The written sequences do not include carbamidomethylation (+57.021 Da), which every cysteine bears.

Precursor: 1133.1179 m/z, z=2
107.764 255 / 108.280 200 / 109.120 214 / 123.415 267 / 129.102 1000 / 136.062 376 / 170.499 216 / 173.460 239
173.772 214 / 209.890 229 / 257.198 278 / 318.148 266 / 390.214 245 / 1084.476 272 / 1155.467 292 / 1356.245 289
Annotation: none made
Candidates: not identified
Neutral mass: 2264.221 Da

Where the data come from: The sample under study is from Homo sapiens. Recorded for this sample: material: cultured cells (cell line). Instrument for these spectra: Q Exactive HF.